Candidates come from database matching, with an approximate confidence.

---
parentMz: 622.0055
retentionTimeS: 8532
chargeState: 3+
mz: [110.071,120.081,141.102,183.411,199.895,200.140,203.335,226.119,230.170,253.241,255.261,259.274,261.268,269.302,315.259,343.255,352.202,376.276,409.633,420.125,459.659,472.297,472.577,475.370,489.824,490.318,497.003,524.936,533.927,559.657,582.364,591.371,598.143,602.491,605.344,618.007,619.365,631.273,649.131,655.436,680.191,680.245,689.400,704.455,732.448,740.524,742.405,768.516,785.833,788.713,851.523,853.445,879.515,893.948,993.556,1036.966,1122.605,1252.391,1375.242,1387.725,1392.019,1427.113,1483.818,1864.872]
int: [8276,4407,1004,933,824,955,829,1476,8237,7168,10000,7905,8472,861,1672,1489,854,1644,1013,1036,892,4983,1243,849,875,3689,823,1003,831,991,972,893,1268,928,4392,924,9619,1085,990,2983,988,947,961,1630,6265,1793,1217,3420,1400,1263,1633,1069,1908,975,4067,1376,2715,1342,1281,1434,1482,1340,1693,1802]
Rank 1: [TMT6plex]-IEFLFNEHDNK[TMT6plex]
Estimated confidence: 99%
Modified residues: a TMT 6/10/11-plex tag on the N-terminus and a TMT 6/10/11-plex tag on K11
Elemental formula: C80[13C]8H132N18[15N]2O24
Precursor mass error: +0.8 ppm
Matched intensity: 46%
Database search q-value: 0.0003
Organism: Mytilus galloprovincialis
Stretches of unproven order: none
What each peak is:
376.28	y1 +K[TMT6plex]
490.32	y2 +N
605.34	y3 +D
742.41	y4 +H
343.26	b1 +[TMT6plex]-I
472.30	b2 +E
619.37	b3 +F
732.45	b4 +L
879.52	b5 +F
993.56	b6 +N
1122.61	b7 +E
853.45	y5-H2O
315.26	a1
591.37	a3
704.46	a4
851.52	a5
110.07	immonium H
120.08	immonium F
230.17	tag ion

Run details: The origin of the sample is Mytilus galloprovincialis. Conditions of this sample: run type: fraction series; material: gills; mixed conditions: control, solvent control (acetone) and TDCPP 10 µg/L at 7 and 28 days; extract: high pH reversed-phase peptide fraction; fraction: fraction 5. Proteolytic enzyme: trypsin. What were the spectra measured on? LTQ Orbitrap Elite.